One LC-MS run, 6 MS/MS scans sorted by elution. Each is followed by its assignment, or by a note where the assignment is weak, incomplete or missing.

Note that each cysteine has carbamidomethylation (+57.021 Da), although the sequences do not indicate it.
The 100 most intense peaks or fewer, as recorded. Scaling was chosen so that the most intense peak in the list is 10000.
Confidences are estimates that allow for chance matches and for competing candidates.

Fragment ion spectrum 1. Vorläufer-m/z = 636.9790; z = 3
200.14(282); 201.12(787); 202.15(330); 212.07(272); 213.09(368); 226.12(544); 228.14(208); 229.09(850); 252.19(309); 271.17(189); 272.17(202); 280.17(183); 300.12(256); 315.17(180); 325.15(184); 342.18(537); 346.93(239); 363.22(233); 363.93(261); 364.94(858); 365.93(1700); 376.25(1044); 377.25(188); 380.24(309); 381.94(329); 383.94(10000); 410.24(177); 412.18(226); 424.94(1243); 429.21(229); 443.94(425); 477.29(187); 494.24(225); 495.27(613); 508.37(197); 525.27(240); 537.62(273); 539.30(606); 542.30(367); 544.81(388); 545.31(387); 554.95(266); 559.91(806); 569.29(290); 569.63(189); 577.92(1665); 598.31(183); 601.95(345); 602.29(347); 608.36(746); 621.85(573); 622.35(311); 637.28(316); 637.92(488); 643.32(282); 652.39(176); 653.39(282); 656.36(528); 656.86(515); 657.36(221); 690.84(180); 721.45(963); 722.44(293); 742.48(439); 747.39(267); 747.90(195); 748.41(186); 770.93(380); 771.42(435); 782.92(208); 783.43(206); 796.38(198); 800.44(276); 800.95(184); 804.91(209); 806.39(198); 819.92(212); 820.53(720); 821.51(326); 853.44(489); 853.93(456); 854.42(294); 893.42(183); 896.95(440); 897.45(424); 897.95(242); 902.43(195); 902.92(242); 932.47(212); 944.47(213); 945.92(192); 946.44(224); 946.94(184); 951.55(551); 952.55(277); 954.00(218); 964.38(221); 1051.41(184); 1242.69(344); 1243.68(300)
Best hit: ISS(+79.97)K(+4.03)S(+79.97)PGHMVILDQTK(+4.03)
Certainty: 0.80
Could also be: IS(+79.97)SK(+4.03)S(+79.97)PGHMVILDQTK(+4.03) (0.10)
Neutral mass: 1907.915 Da
Peak assignments under the best match:
b2 201.12
y2 252.19
y3-NH3 363.22
y3 380.24
y4 495.27
y9(2+) 544.81
y9(2+)+i 545.31
y5 608.36
y11(2+) 621.85
y11(2+)+i 622.35
y12-H3PO4(2+) 656.36
y12-H3PO4(2+)+i 656.86
y12-H3PO4(2+)+2i 657.36
y6 721.45
y6+i 722.44
y8 951.55
y8+i 952.55
y11 1242.69

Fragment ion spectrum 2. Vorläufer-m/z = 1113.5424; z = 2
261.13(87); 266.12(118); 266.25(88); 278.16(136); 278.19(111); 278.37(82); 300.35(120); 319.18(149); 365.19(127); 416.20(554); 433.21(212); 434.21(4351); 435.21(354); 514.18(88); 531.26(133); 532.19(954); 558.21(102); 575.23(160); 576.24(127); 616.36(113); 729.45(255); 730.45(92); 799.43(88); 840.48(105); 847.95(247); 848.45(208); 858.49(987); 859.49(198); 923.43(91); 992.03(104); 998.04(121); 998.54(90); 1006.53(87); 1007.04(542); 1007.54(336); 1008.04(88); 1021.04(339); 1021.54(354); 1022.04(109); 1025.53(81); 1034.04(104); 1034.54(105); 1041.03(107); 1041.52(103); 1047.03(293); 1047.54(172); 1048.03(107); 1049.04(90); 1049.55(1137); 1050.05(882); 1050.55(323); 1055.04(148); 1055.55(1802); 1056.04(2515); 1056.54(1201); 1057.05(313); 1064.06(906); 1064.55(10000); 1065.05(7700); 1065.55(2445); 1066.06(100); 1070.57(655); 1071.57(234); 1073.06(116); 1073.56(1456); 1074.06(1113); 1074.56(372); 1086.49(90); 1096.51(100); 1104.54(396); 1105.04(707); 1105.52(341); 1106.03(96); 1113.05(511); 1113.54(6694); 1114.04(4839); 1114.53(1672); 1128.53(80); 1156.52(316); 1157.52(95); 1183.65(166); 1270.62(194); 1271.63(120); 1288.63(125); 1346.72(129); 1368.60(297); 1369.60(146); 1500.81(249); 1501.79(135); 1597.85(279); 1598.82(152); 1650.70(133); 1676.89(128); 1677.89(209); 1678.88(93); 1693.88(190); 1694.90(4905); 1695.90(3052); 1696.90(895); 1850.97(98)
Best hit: DR(+6.02)SS(+79.97)PPPGYIPDELHQVAR(+6.02)
Certainty: 0.99
Monoisotopic mass: 2225.0669 Da; Neutral mass: 2225.070 Da; Order taken from the database: D1-R2, P7-G8, P11-D12, H15-R19
Peak assignments:
b2-NH3 261.13
int(HQ) 266.12
b2 278.16
b3 365.19
b4-H3PO4 434.21
b4-H3PO4+i 435.21
b4-H2O 514.18
b5-H3PO4 531.26
b4 532.19
y5 616.36
y6 729.45
y6+i 730.45
y14(2+) 799.43
y7-H2O 840.48
y15(2+) 847.95
y15(2+)+i 848.45
y7 858.49
y7+i 859.49
y18-H3PO4(2+) 1007.04
y18-H3PO4(2+)+i 1007.54
y18-H3PO4(2+)+2i 1008.04
y18-H2O(2+) 1047.03
precursor-H3PO4(2+) 1064.55
precursor-H3PO4(2+)+i 1065.05
precursor-H3PO4(2+)+2i 1065.55
precursor-H3PO4(2+)+3i 1066.06
y9 1070.57
precursor-H2O(2+) 1104.54
precursor-NH3(2+) 1105.04
precursor(2+) 1113.54
precursor(2+)+i 1114.04
precursor(2+)+2i 1114.53
a10 1128.53
b10 1156.52
b10+i 1157.52
y10 1183.65
b12-H3PO4 1270.62
b12-H3PO4+i 1271.63
y11 1346.72
b12 1368.60
b12+i 1369.60
y13 1500.81
y14 1597.85
y15-H2O 1676.89
y15-NH3 1677.89
y15-NH3+i 1678.88
y15 1694.90
y15+i 1695.90
y15+2i 1696.90
y17-H3PO4 1850.97

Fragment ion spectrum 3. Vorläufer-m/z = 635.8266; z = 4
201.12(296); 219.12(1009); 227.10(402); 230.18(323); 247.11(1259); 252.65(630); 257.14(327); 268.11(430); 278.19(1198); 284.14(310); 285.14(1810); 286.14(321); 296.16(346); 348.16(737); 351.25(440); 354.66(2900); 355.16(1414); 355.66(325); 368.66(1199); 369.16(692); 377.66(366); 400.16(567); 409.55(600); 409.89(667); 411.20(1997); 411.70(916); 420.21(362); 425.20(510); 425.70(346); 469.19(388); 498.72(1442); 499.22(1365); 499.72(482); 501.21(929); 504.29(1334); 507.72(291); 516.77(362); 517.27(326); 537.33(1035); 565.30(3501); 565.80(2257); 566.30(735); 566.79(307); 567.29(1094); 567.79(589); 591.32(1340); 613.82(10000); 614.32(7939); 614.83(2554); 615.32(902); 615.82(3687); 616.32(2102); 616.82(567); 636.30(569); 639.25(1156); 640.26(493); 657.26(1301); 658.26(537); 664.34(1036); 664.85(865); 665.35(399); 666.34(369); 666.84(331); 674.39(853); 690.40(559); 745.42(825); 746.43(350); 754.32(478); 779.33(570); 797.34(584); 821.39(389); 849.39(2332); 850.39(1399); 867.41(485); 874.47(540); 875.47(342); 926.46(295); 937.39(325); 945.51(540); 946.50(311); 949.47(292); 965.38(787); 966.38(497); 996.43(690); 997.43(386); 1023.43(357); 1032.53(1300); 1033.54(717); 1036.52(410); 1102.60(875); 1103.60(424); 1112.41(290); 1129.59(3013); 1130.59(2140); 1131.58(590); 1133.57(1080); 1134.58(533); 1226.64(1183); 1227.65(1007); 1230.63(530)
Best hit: K(+4.03)PS(+79.97)PSESPEPWK(+4.03)PFPAVSPEPR(+6.02)
Certainty: 0.50
Could also be: K(+4.03)PSPS(+79.97)ESPEPWK(+4.03)PFPAVSPEPR(+6.02) (0.10); none of these (0.40)
Neutral mass: 2539.277 Da
Peak assignments under the best match:
b2 230.18
y4(2+) 252.65
y2 278.19
y5(2+) 296.16
y4 504.29
y5 591.32
b7-H2O 779.33
b7 797.34
b9 1023.43
y10 1102.60
y10+i 1103.60

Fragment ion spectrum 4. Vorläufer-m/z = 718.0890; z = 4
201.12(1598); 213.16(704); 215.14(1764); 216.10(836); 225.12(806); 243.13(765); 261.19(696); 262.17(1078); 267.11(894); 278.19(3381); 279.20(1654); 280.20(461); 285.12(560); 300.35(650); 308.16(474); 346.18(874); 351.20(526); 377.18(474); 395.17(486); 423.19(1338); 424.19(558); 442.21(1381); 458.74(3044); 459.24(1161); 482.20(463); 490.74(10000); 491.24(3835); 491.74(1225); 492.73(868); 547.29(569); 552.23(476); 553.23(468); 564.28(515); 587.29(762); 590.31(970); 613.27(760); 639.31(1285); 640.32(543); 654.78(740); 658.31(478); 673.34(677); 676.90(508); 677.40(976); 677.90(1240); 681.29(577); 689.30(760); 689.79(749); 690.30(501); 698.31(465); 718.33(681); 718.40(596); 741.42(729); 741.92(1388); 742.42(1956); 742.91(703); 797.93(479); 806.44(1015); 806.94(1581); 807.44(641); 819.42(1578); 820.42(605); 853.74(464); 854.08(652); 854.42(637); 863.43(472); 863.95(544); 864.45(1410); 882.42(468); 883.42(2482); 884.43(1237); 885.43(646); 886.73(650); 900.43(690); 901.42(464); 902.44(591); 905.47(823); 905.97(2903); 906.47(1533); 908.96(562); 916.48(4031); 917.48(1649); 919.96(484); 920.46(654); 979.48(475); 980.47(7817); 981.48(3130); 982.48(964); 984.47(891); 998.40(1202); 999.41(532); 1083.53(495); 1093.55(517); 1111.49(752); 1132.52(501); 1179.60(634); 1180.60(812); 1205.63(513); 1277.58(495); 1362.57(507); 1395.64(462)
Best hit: LSYPPHSVS(+79.97)PTDINTSLPPM(+15.99)SSFHR(+6.02)
Certainty: 0.60
Could also be: LSYPPHS(+79.97)VSPTDINTSLPPM(+15.99)SSFHR(+6.02) (0.20); LSYPPHSVSPT(+79.97)DINTSLPPM(+15.99)SSFHR(+6.02) (0.05); none of these (0.15)
Neutral mass: 2868.327 Da
Peak assignments under the best match:
b2 201.12
b3-H2O 346.18
y7(2+) 442.21
y8-CH4SO(2+) 458.74
y8-CH4SO(2+)+i 459.24
y8(2+) 490.74
y8(2+)+i 491.24
y8(2+)+2i 491.74
y9(2+) 547.29
b12(2+) 681.29
y7-CH4SO 819.42
y7-CH4SO+i 820.42
b8-H2O 863.43
y7 883.42
y7+i 884.43
y7+2i 885.43
y16-H2O(2+) 902.44
y8-CH4SO 916.48
y8-CH4SO+i 917.48
y8 980.47
y8+i 981.48
y8+2i 982.48
y9 1093.55
y10 1180.60

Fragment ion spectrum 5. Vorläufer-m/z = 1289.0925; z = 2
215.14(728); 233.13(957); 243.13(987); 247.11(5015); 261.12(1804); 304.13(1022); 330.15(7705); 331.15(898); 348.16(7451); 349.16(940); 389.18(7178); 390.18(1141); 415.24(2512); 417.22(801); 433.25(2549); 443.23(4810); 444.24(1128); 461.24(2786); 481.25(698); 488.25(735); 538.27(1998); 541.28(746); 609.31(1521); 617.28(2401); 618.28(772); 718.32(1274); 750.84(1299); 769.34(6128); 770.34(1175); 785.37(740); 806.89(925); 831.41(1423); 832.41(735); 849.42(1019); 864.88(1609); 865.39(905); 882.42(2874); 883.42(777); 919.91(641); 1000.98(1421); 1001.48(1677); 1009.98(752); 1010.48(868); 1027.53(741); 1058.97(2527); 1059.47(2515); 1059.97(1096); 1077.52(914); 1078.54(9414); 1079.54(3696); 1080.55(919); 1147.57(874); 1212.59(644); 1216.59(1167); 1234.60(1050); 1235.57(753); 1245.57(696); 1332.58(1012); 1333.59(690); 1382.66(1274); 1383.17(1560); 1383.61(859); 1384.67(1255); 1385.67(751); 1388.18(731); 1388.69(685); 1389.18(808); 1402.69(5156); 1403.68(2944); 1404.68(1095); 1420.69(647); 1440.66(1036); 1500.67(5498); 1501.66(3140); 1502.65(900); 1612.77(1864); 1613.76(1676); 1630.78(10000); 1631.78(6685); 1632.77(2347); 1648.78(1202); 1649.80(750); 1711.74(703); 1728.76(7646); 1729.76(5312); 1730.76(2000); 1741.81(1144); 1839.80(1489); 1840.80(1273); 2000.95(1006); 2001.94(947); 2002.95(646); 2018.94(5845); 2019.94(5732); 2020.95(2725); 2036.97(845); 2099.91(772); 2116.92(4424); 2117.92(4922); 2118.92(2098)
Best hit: VM(+15.99)TIPYQPMPASS(+79.97)PVICAGGQDR(+6.02)
Certainty: 0.90
Could also be: VM(+15.99)TIPYQPMPAS(+79.97)SPVICAGGQDR(+6.02) (0.05)
Monoisotopic mass: 2576.1570 Da; Neutral mass: 2576.170 Da; Order taken from the database: V1-M2, P5-Q7, P8-M9, P10-A11, S12-S13, P14-V15, G20-R23
Peak assignments under the best match:
int(TI) 215.14
int(PY-CO) 233.13
b2 247.11
int(PY) 261.12
b3-H2O 330.15
b3-H2O+i 331.15
b3 348.16
b3+i 349.16
int(PYQ) 389.18
int(PYQ)+i 390.18
a4 433.25
b4-H2O 443.23
b4-H2O+i 444.24
b4 461.24
y4 481.25
y5 538.27
int(PVICA) 541.28
y6 609.31
int(PYQPM) 617.28
int(PYQPM)+i 618.28
y14(2+) 750.84
y7 769.34
y7+i 770.34
b7-H2O 831.41
b7-H2O+i 832.41
b7 849.42
y16(2+) 864.88
y16(2+)+i 865.39
y8 882.42
y8+i 883.42
y17-H2O(2+) 919.91
y19-H3PO4(2+) 1009.98
y19-H3PO4(2+)+i 1010.48
y19(2+) 1058.97
y19(2+)+i 1059.47
y19(2+)+2i 1059.97
b9 1077.52
y10 1078.54
y10+i 1079.54
y10+2i 1080.55
y11-H3PO4 1147.57
y12-H3PO4 1234.60
y12 1332.58
y12+i 1333.59
y14-H3PO4 1402.69
y14-H3PO4+i 1403.68
y14-H3PO4+2i 1404.68
y14 1500.67
y14+i 1501.66
y16-H3PO4 1630.78
y16-H3PO4+i 1631.78
y16-H3PO4+2i 1632.77
y16-NH3 1711.74
y16 1728.76
y16+i 1729.76
y16+2i 1730.76
y17-NH3 1839.80
y17-NH3+i 1840.80
y19-H3PO4 2018.94
y19-H3PO4+i 2019.94
y19-H3PO4+2i 2020.95
y19-NH3 2099.91
y19 2116.92
y19+i 2117.92
y19+2i 2118.92

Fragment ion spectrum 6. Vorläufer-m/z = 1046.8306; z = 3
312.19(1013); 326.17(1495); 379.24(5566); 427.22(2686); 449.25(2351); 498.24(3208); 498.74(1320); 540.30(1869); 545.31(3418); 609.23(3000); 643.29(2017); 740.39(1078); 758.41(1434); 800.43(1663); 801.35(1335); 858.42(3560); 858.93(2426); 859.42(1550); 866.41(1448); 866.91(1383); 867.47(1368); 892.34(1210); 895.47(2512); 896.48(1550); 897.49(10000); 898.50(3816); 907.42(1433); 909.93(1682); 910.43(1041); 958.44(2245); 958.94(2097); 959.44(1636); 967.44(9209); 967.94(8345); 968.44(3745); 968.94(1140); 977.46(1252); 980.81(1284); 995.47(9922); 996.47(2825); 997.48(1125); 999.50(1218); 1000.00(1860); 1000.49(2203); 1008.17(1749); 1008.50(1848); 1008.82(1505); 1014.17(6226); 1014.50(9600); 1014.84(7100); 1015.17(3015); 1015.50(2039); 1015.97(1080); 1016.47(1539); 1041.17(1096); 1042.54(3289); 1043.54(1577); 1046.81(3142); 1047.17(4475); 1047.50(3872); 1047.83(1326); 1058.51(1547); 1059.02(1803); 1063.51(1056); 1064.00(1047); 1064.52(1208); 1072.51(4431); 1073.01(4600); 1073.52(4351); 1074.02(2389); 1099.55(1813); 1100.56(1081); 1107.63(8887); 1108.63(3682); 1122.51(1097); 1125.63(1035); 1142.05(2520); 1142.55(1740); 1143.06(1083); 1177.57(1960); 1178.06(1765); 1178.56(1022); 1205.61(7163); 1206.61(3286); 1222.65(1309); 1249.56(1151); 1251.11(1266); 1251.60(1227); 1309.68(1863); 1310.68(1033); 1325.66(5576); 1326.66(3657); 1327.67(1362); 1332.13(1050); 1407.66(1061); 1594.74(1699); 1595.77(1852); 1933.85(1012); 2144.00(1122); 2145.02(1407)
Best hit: TPLDLFAHFGPEPGDHSDPLPPSAPS(+79.97)PTR(+6.02)
Certainty: 0.98
Monoisotopic mass: 3137.4591 Da; Neutral mass: 3137.470 Da; Order taken from the database: T1-L3, F6-A7, P11-E12, P13-H16, P21-A24, P25-S26, P27-R29
Peak assignments:
b3 312.19
int(PLD) 326.17
y3 379.24
b4 427.22
y9-H3PO4(2+) 449.25
y9(2+) 498.24
y9(2+)+i 498.74
b5 540.30
y5-H3PO4 545.31
int(PGDHSD) 609.23
y5 643.29
b7-H2O 740.39
b7 758.41
y8-H3PO4 800.43
y17-H3PO4(2+) 858.42
y17-H3PO4(2+)+i 858.93
y17-H3PO4(2+)+2i 859.42
b16(2+) 866.41
b16(2+)+i 866.91
b8 895.47
b8+i 896.48
y9-H3PO4 897.49
y9-H3PO4+i 898.50
y17(2+) 907.42
b17(2+) 909.93
b17(2+)+i 910.43
b18-H2O(2+) 958.44
b18-H2O(2+)+i 958.94
b18-H2O(2+)+2i 959.44
b18(2+) 967.44
b18(2+)+i 967.94
b18(2+)+2i 968.44
b18(2+)+3i 968.94
y9-H2O 977.46
y9 995.47
y9+i 996.47
y9+2i 997.48
precursor-H3PO4(3+) 1014.17
precursor-H3PO4(3+)+i 1014.50
precursor-H3PO4(3+)+2i 1014.84
precursor-H3PO4(3+)+3i 1015.17
b19(2+) 1015.97
b19(2+)+i 1016.47
b9 1042.54
b9+i 1043.54
b20-H2O(2+) 1063.51
b20-H2O(2+)+i 1064.00
b20(2+) 1072.51
b20(2+)+i 1073.01
b20(2+)+2i 1073.52
b20(2+)+3i 1074.02
b10 1099.55
b10+i 1100.56
y11-H3PO4 1107.63
y11-H3PO4+i 1108.63
y21(2+) 1122.51
y22-H3PO4(2+) 1142.05
y22-H3PO4(2+)+i 1142.55
y23-H3PO4(2+) 1177.57
y23-H3PO4(2+)+i 1178.06
y23-H3PO4(2+)+2i 1178.56
y11 1205.61
y11+i 1206.61
y12-H3PO4 1222.65
y24-H3PO4(2+) 1251.11
y24-H3PO4(2+)+i 1251.60
y13-H3PO4 1309.68
y13-H3PO4+i 1310.68
b12 1325.66
b12+i 1326.66
b12+2i 1327.67
y13 1407.66
b20 2144.00
b20+i 2145.02

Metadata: The sample was taken from Homo sapiens. Sample conditions: strain: Jurkat (CD22BBz CAR clone) co-incubated with NALM6; material: cells; time: 15 min co-incubation; extract: phosphopeptides (TiO2 and Fe-NTA enrichment); fraction: high pH fraction 11. Digestion enzyme: trypsin. Measured on Q Exactive HF-X (HCD).